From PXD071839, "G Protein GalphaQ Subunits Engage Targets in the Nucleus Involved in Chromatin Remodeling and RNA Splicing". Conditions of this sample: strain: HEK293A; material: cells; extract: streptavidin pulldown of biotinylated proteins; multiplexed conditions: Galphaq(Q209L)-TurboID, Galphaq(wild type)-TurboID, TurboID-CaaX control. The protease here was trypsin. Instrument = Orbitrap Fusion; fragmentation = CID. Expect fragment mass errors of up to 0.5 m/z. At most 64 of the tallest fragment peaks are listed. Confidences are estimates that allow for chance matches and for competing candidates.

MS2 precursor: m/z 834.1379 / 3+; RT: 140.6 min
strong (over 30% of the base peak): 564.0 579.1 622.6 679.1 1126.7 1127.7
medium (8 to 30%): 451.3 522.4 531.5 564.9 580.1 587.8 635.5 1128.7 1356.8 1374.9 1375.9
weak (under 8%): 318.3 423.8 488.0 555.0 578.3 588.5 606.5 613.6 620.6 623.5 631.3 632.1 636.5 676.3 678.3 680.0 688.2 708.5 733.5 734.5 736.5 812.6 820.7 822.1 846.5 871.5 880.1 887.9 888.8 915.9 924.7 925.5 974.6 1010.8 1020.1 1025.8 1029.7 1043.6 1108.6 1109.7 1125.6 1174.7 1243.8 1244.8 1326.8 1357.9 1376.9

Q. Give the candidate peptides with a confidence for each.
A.
1) (+304.21)-DLAELQSLSIPGTYQEK(+304.21)	almost certain, 99%

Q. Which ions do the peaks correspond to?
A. 451.3 y1+, 708.5 y3+, 871.5 y4+, 1029.7 y6+, 1126.7 y7+, 564.0 y7++, 620.6 y8++, 1326.8 y9+, 733.5 b4+, 846.5 b5+, 974.6 b6+, 531.5 b7++, 1174.7 b8+, 587.8 b8++, 1374.9 b10+, 736.5 b11++, 1108.6 y7-H2O+, 1043.6 b7-H2O+, 579.1 b8-H2O++, 622.6 b9-H2O++, 1356.8 b10-H2O+, 679.1 b10-H2O++, 734.5 b4+ isotope, 1109.7 y7-H2O+ isotope, 1127.7 y7+ isotope, 1375.9 b10+ isotope

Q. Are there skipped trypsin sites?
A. No missed cleavages.

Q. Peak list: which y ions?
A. y1, y3, y4, y6, y7, y8 and y9.

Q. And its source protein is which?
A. Centrosomal protein of 72 kDa (CEP72, Q9P209), residues 26 to 42.